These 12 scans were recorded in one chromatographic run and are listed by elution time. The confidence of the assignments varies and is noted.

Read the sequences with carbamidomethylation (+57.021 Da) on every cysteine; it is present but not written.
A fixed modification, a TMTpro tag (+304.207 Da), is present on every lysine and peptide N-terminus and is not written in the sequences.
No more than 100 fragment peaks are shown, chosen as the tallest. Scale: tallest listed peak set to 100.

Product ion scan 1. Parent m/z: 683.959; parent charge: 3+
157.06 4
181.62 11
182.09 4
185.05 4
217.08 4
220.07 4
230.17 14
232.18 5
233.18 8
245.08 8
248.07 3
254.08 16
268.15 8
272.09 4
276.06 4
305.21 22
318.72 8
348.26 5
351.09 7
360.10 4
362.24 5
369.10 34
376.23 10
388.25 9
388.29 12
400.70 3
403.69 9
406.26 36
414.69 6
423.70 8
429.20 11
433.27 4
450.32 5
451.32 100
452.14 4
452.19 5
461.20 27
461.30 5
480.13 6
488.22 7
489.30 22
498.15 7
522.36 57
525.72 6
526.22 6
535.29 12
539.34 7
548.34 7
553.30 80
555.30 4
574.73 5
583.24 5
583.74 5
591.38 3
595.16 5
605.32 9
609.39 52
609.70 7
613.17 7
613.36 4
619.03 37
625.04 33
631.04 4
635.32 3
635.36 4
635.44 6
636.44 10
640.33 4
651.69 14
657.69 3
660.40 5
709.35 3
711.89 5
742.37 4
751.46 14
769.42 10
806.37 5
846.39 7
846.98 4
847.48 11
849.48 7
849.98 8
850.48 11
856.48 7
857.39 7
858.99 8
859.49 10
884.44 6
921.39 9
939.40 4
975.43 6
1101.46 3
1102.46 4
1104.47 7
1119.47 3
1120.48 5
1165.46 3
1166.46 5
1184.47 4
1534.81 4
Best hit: TM[Oxidation]SS[Phospho]DDEDCSAK
Match confidence: 0.95
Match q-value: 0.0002 | Organism: Homo sapiens | Precursor neutral mass: 2048.855 Da
Annotation:
305.21	cleaved tag
360.10	internal DDE
406.26	b1+
451.32	y1+
489.30	b2-CH4SO+
522.36	y2+
535.29	b2-H2O+
553.30	b2+
591.38	y3-H2O+
609.39	y3+
640.33	b3+
709.35	b4-H3PO4+
769.42	y4+
884.44	y5+
939.40	b6-H3PO4+

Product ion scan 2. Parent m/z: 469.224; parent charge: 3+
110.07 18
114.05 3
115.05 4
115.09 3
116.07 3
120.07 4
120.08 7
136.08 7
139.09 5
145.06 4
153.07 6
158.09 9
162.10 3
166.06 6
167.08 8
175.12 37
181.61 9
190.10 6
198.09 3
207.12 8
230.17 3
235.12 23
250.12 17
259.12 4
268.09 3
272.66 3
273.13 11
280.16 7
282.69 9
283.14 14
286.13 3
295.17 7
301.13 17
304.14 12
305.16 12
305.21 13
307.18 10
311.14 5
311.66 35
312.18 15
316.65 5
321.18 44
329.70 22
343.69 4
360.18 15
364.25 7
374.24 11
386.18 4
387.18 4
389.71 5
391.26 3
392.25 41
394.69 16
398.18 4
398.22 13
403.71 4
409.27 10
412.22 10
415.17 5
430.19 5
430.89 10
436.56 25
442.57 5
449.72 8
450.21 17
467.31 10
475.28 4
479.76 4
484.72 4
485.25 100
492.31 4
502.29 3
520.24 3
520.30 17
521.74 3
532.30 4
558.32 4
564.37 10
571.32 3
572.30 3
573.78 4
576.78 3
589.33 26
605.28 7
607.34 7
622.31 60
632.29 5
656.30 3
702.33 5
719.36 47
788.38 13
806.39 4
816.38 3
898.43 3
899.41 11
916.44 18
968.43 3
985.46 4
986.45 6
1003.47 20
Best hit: SQS[Phospho]PHYFR
Match confidence: 0.99
Organism: Homo sapiens | Precursor neutral mass: 1404.650 Da
Annotation:
110.07	imm(H)
120.08	imm(F)
136.08	imm(Y)
158.09	y1-NH3+
175.12	y1+
207.12	internal PH-CO
235.12	internal PH
273.13	internal HY-CO
283.14	internal YF-CO
301.13	internal HY
305.16	y2-NH3+
305.21	cleaved tag
311.14	internal YF
311.66	y4++
360.18	y5++
364.25	a1+
392.25	b1+
394.69	y6-H3PO4++
398.18	internal PHY
412.22	b5-H3PO4++
436.56	prec-H3PO4+++
485.25	y3+
492.31	a2+
502.29	b2-H2O+
520.30	b2+
589.33	b3-H3PO4+
605.28	y4-NH3+
622.31	y4+
702.33	y5-NH3+
719.36	y5+
788.38	y6-H3PO4+
916.44	y7-H3PO4+

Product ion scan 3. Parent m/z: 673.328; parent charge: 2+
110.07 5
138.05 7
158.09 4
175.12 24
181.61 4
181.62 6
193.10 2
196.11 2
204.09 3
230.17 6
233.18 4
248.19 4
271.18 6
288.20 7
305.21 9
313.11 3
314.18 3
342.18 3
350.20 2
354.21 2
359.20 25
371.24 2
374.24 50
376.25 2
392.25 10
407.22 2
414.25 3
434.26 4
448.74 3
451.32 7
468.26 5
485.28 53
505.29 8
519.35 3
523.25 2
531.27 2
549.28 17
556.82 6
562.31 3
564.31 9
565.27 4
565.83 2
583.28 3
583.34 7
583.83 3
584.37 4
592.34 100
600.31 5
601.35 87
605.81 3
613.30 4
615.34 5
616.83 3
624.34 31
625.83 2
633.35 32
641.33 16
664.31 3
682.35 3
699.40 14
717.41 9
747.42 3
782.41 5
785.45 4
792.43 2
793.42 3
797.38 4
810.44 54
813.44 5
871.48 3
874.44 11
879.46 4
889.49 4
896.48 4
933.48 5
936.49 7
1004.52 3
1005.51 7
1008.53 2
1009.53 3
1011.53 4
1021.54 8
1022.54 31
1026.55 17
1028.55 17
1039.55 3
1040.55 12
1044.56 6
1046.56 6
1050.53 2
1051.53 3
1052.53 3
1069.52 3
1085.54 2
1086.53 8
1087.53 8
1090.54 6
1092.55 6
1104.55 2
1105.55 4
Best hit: S[Phospho]PLDNM[Oxidation]IR
Match confidence: 0.90
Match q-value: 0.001 | Organism: Homo sapiens | Precursor neutral mass: 1344.641 Da
Annotation:
158.09	y1-NH3+
175.12	y1+
271.18	y2-NH3+
288.20	y2+
305.21	cleaved tag
371.24	y3-CH4SO+
485.28	y4-CH4SO+
531.27	y4-H2O+
549.28	y4+
584.37	b3-H3PO4+
600.31	y5-CH4SO+
624.34	prec-H3PO4++
641.33	prec-CH4SO++
664.31	y5+
682.35	b3+
699.40	b4-H3PO4+
797.38	b4+
810.44	y7-CH4SO+
813.44	b5-H3PO4+
874.44	y7+

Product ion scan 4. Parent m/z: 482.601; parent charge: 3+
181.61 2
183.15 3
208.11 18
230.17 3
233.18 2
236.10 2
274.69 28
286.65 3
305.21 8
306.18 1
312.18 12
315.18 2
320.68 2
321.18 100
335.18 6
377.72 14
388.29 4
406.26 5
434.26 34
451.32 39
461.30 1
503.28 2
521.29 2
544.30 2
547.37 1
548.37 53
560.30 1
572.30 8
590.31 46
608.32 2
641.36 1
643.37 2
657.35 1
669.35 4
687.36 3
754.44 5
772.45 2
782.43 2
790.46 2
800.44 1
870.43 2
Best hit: ESS[Phospho]PLPK
Match confidence: 0.98
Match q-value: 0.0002 | Organism: Homo sapiens | Precursor neutral mass: 1444.781 Da
Annotation:
274.69	y2++
305.21	cleaved tag
406.26	a1+
434.26	b1+
451.32	y1+
503.28	b2-H2O+
521.29	b2+
548.37	y2+
590.31	b3-H3PO4+
687.36	b4-H3PO4+
800.44	b5-H3PO4+

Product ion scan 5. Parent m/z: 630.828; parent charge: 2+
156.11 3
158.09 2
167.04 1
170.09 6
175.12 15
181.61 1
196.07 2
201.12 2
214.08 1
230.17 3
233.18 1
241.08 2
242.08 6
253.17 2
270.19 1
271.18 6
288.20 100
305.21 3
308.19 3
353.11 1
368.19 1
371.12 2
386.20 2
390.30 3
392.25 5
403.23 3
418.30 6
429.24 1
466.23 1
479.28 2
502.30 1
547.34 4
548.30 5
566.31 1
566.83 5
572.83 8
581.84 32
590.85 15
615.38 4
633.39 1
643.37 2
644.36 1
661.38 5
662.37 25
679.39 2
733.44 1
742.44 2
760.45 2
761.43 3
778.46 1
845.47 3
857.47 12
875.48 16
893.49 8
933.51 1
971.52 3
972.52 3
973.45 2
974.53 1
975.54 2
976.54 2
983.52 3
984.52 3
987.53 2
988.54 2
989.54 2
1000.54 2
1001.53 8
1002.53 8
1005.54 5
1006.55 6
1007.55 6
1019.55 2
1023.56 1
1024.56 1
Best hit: SSS[Phospho]LVDIR
Match confidence: 0.95
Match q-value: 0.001 | Organism: Homo sapiens | Precursor neutral mass: 1259.641 Da
Annotation:
158.09	y1-NH3+
175.12	y1+
270.19	y2-H2O+
271.18	y2-NH3+
288.20	y2+
305.21	cleaved tag
308.19	y5++
386.20	y3-NH3+
392.25	b1+
403.23	y3+
479.28	b2+
502.30	y4+
548.30	b3-H3PO4+
581.84	prec-H3PO4++
615.38	y5+
661.38	b4-H3PO4+
760.45	b5-H3PO4+
875.48	b6-H3PO4+
973.45	b6+

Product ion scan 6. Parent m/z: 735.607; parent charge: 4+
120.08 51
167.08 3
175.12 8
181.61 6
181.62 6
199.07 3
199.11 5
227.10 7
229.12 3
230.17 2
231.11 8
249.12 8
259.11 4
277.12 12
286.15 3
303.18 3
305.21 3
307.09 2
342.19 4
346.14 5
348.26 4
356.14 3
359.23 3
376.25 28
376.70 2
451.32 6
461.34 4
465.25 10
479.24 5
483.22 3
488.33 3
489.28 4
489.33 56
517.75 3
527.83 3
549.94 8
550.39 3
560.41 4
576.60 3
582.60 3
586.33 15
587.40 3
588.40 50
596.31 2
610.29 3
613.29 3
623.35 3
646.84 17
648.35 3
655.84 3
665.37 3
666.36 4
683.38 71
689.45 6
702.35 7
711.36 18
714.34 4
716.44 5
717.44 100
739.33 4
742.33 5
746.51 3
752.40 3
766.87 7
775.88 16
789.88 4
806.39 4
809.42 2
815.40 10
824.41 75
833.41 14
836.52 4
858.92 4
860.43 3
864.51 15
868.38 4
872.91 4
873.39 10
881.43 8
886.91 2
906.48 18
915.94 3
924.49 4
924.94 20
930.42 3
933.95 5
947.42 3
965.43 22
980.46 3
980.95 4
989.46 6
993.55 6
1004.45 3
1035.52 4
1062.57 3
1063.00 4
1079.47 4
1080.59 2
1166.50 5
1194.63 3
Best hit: ALVEFESNPEETREPGS[Phospho]PPSVQR
Match confidence: 0.99
Organism: Homo sapiens | Precursor neutral mass: 2938.399 Da
Annotation:
120.08	imm(F)
175.12	y1+
199.11	internal PE-CO
227.10	internal PE
229.12	internal VE
249.12	internal EF-CO
259.11	internal EF-H2O
277.12	internal EF
286.15	y2-NH3+
303.18	y2+
305.21	cleaved tag
342.19	y6++
348.26	a1+
356.14	internal PEE
376.25	b1+
376.70	y7-H3PO4++
461.34	a2+
489.28	y4+
489.33	b2+
560.41	a3+
582.60	y15+++
586.33	y5+
588.40	b3+
596.31	y11-H3PO4++
613.29	internal PEETR
646.84	y12-H3PO4++
665.37	y6-H2O+
666.36	y6-NH3+
683.38	y6+
689.45	a4+
711.36	y13-H3PO4++
717.44	b4+
742.33	internal PEETRE
752.40	y7-H3PO4+
775.88	y14-H3PO4++
809.42	y8-H3PO4+
824.41	y15-H3PO4++
836.52	a5+
864.51	b5+
873.39	y15++
881.43	y16-H3PO4++
906.48	y9-H3PO4+
924.94	y17-H3PO4++
930.42	y16++
989.46	y18-H3PO4++
993.55	b6+
1004.45	y9+
1035.52	y10-H3PO4+
1062.57	b7-H2O+
1063.00	y19-H3PO4++
1080.59	b7+
1194.63	b8+

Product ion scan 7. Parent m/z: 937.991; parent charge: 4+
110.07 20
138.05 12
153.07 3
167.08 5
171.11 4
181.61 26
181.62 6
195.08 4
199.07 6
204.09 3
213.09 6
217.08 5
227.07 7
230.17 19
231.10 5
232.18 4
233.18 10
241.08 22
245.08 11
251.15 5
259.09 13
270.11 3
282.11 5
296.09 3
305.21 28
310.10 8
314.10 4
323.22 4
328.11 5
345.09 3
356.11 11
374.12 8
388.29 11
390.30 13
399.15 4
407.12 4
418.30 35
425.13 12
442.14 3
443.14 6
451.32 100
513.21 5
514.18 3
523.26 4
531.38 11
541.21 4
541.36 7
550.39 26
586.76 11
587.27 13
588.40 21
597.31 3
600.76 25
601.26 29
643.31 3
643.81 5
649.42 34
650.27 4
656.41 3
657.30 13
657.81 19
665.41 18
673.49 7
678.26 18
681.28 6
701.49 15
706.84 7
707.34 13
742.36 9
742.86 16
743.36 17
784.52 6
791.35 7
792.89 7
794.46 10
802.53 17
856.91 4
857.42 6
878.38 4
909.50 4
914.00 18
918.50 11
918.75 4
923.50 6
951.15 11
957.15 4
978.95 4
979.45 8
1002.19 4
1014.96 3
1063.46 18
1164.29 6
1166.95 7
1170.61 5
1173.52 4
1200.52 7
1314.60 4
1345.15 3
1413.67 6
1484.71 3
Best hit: LLGLTPPEGGAGDRS[Phospho]EEEASSTEKPTK
Match confidence: 0.30
Competing matches: LLGLTPPEGGAGDRSEEEAS[Phospho]STEKPTK, probability 0.25; LLGLTPPEGGAGDRSEEEASS[Phospho]TEKPTK, probability 0.25
The fragments leave the site open.
Organism: Homo sapiens | Precursor neutral mass: 3747.935 Da
Annotation (top candidate):
305.21	cleaved tag
390.30	a1+
418.30	b1+
451.32	y1+
531.38	b2+
541.36	y4++
588.40	b3+
649.42	y3+
656.41	y6++
673.49	a4+
701.49	b4+
784.52	b5-H2O+
802.53	b5+

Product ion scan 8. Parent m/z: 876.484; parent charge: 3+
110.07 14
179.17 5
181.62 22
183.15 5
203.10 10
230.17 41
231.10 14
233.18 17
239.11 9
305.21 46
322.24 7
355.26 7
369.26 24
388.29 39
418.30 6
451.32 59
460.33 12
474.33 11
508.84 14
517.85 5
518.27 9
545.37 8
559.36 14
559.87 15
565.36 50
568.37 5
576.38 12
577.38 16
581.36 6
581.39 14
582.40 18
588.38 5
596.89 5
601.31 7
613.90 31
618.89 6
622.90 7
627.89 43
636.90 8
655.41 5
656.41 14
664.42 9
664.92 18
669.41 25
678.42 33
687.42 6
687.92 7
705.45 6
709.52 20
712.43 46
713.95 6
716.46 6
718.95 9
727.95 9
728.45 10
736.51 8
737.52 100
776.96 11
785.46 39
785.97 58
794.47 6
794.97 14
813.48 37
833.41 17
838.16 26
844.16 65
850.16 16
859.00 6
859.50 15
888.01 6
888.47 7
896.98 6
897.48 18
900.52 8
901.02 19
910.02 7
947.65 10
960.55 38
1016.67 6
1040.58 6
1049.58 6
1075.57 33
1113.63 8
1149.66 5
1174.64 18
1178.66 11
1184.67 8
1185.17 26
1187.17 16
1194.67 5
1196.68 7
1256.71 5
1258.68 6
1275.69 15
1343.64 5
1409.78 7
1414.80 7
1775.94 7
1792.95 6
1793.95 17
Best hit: KPIS[Phospho]THTVDFTFNK
Match confidence: 0.85
Competing matches: KPIST[Phospho]HTVDFTFNK, probability 0.15
The fragments leave the site open.
Organism: Homo sapiens | Precursor neutral mass: 2626.430 Da
Annotation (top candidate):
110.07	imm(H)
305.21	cleaved tag
369.26	b1++
451.32	y1+
474.33	b3++
508.84	b4-H3PO4++
559.36	b5-H3PO4++
559.87	b5-H3PO4++ isotope
565.36	y2+
627.89	b6-H3PO4++
678.42	b7-H3PO4++
709.52	a1+
712.43	y3+
727.95	b8-H3PO4++
728.45	b8-H3PO4++ isotope
737.52	b1+
785.46	b9-H3PO4++
785.97	b9-H3PO4++ isotope
813.48	y4+
859.00	b10-H3PO4++
896.98	y13-H3PO4++
947.65	b3+
960.55	y5+
1016.67	b4-H3PO4+
1075.57	y6+
1174.64	y7+
1275.69	y8+
1792.95	y13-H3PO4+

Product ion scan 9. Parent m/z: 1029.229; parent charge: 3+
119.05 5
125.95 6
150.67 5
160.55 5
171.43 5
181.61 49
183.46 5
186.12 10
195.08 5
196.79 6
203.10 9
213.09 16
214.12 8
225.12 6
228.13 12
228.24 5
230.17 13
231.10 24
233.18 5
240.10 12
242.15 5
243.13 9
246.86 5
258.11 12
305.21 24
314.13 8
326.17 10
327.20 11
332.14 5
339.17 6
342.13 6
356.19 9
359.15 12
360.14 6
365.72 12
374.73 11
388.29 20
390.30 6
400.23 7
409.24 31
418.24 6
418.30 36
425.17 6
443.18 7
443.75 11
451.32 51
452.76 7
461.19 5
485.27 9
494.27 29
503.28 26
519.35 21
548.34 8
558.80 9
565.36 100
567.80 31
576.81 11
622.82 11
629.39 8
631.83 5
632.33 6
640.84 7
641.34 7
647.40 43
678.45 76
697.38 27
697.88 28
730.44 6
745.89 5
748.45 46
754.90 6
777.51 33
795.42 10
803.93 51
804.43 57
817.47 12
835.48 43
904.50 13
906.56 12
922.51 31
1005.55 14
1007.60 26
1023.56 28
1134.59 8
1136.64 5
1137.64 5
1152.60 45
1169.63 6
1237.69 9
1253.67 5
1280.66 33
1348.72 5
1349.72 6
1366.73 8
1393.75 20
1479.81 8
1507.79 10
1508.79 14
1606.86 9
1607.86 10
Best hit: LTQTSSTEQLNVLETETEVLNK
Match confidence: 0.99
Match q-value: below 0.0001 | Organism: Homo sapiens | Precursor neutral mass: 3084.665 Da
Annotation:
186.12	internal NV-CO
203.10	internal TE-CO
213.09	internal TE-H2O
214.12	internal NV
225.12	internal LE-H2O
228.13	internal LN
231.10	internal TE
240.10	internal EQ-H2O
242.15	internal QL
243.13	internal LE
258.11	internal EQ
305.21	cleaved tag
314.13	internal TET-H2O
327.20	internal LNV
332.14	internal TET
342.13	internal ETE-H2O
356.19	internal QLN
359.15	internal TEQ
360.14	internal ETE
390.30	a1+
418.30	b1+
451.32	y1+
461.19	internal ETET
519.35	b2+
548.34	y2-NH3+
565.36	y2+
629.39	b3-H2O+
647.40	b3+
678.45	y3+
730.44	b4-H2O+
748.45	b4+
777.51	y4+
817.47	b5-H2O+
835.48	b5+
904.50	b6-H2O+
906.56	y5+
922.51	b6+
1005.55	b7-H2O+
1007.60	y6+
1023.56	b7+
1134.59	b8-H2O+
1136.64	y7+
1137.64	y7+ isotope
1152.60	b8+
1237.69	y8+
1280.66	b9+
1348.72	y9-H2O+
1349.72	y9-H2O+ isotope
1366.73	y9+
1393.75	b10+
1479.81	y10+
1507.79	b11+
1508.79	b11+ isotope
1606.86	b12+
1607.86	b12+ isotope

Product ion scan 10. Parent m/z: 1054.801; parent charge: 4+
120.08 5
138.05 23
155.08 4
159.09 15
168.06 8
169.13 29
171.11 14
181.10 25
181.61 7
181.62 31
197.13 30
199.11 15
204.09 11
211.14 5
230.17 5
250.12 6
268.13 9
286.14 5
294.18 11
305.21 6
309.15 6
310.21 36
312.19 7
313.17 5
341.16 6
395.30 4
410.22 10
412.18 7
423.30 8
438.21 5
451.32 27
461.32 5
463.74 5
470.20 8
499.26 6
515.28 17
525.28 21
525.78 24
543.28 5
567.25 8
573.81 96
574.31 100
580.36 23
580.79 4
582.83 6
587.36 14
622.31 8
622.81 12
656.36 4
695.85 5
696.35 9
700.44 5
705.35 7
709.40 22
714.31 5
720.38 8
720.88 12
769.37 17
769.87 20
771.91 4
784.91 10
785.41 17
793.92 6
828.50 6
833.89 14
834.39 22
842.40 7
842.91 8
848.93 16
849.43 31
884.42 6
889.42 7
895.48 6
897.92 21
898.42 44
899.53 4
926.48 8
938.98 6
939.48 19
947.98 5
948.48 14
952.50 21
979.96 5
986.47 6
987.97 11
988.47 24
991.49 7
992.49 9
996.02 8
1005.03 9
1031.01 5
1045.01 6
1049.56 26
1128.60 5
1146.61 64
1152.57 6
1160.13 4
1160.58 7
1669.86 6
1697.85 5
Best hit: RGS[Phospho]LQAYTFEEQPTLPVLLPTSSGLPPGWEEK
Match confidence: 0.99
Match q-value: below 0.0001 | Organism: Homo sapiens | Precursor neutral mass: 4215.175 Da
Annotation:
120.08	imm(F)
155.08	internal PG
159.09	imm(W)
169.13	internal PV-CO
171.11	internal GL
181.10	internal PT-H2O
197.13	internal PV
199.11	internal PT
211.14	internal LP
268.13	internal PTS-H2O
286.14	internal PTS
294.18	b3-H3PO4++
305.21	cleaved tag
310.21	internal LPV
312.19	internal PTL
341.16	internal PGW
423.30	internal LPVL
438.21	internal PPGW
451.32	y1+
461.32	b1+
463.74	b5++
470.20	internal PGWE
499.26	b6++
525.28	y6++
525.78	y6++ isotope
543.28	internal PTSSGL
567.25	internal PPGWE
573.81	y7++
574.31	y7++ isotope
580.36	y2+
580.79	b7++
587.36	b3-H3PO4+
622.31	b8-H2O++
622.81	b8-H2O++ isotope
695.85	b9-H2O++
700.44	b4-H3PO4+
709.40	y3+
720.38	b10-H3PO4++
720.88	b10-H3PO4++ isotope
769.37	b10++
769.87	b10++ isotope
784.91	b11-H3PO4++
785.41	b11-H3PO4++ isotope
828.50	b5-H3PO4+
833.89	b11++
834.39	b11++ isotope
848.93	b12-H3PO4++
849.43	b12-H3PO4++ isotope
895.48	y4+
897.92	b12++
898.42	b12++ isotope
899.53	b6-H3PO4+
926.48	b5+
947.98	b14-H3PO4++
952.50	y5+
987.97	b14-H2O++
988.47	b14-NH3++
1045.01	b15-NH3++
1049.56	y6+
1128.60	y7-H2O+
1146.61	y7+
1160.58	b7+

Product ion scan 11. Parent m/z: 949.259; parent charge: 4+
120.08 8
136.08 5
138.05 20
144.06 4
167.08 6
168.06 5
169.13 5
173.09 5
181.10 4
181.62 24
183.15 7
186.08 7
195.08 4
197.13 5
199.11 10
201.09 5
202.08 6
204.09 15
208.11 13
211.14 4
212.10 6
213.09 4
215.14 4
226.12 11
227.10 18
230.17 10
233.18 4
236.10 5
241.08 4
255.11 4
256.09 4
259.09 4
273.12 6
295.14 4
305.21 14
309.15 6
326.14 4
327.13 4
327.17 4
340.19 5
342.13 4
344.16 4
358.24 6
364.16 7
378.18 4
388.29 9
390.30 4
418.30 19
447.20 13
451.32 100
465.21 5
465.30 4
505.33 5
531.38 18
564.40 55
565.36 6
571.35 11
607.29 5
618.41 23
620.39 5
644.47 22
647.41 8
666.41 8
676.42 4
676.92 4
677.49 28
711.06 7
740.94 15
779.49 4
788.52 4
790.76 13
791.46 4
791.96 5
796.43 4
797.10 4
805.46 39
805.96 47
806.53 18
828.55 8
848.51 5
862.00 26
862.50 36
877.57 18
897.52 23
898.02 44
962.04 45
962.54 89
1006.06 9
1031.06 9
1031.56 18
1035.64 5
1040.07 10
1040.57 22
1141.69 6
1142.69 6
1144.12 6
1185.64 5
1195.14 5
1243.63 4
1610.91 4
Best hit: LLIPERDPLEEIAESS[Phospho]PQTAANSAAELLK
Match confidence: 0.80
Competing matches: LLIPERDPLEEIAES[Phospho]SPQTAANSAAELLK, probability 0.15
The fragments leave the site open.
Organism: Homo sapiens | Precursor neutral mass: 3793.007 Da
Annotation (top candidate):
255.11	internal ANS-H2O
273.12	internal ANS
305.21	cleaved tag
309.15	internal PQT-H2O
327.17	internal PQT
340.19	internal IPE
344.16	internal AANS
390.30	a1+
418.30	b1+
451.32	y1+
531.38	b2+
564.40	y2+
571.35	b7++
644.47	b3+
676.42	b9++
676.92	b9++ isotope
677.49	y3+
740.94	b10++
788.52	y4-H2O+
805.46	b11++
805.96	b11++ isotope
806.53	y4+
862.00	b12++
862.50	b12++ isotope
877.57	y5+
897.52	b13++
898.02	b13++ isotope
962.04	b14++
962.54	b14++ isotope
1035.64	y7+
1040.07	b16-H3PO4++
1040.57	b16-H3PO4++ isotope
1141.69	b7+
1142.69	b7+ isotope

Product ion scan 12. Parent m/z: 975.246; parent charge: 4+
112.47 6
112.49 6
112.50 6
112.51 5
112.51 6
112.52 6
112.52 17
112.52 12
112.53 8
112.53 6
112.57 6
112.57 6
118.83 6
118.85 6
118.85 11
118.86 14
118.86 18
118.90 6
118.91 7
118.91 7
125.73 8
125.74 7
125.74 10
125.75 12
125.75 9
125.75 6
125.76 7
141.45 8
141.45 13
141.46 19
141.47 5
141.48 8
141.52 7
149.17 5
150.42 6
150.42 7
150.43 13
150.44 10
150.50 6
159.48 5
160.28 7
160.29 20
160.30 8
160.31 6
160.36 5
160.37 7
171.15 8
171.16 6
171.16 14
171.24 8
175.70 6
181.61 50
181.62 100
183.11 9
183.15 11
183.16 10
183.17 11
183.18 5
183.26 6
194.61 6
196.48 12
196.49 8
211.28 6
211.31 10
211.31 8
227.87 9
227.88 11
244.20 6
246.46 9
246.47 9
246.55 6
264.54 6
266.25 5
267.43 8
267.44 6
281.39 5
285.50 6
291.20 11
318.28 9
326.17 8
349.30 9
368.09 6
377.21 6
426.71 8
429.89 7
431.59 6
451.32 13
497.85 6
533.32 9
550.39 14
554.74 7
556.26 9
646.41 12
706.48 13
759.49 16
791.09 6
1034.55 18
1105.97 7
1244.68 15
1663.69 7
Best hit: DILLCDPIPLDTEVTALSEDEY[Phospho]FSAGVVK
Match confidence: 0.30
Competing matches: DILLCDPIPLDTEVTALSEDEYFS[Phospho]AGVVK, probability 0.20; DILLCDPIPLDTEVTALS[Phospho]EDEYFSAGVVK, probability 0.15; DILLCDPIPLDTEVT[Phospho]ALSEDEYFSAGVVK, probability 0.10
The fragments leave the site open.
Precursor neutral mass: 3896.955 Da
Annotation (top candidate):
451.32	y1+
533.32	b2+
550.39	y2+
646.41	b3+
706.48	y4+
759.49	b4+
1034.55	b6+
1244.68	b8+

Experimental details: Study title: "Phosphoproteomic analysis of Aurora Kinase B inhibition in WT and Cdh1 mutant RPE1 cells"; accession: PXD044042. The sample comes from Homo sapiens. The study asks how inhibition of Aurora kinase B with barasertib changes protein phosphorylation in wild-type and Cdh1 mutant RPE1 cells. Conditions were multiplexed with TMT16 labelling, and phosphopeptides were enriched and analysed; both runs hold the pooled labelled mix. Sample conditions: strain: RPE1; material: cells; tmt mix: wild type and Cdh1 mutant, barasertib and untreated. Peptides were generated by digestion with trypsin. Fragmentation by HCD; spectra measured on Orbitrap Eclipse.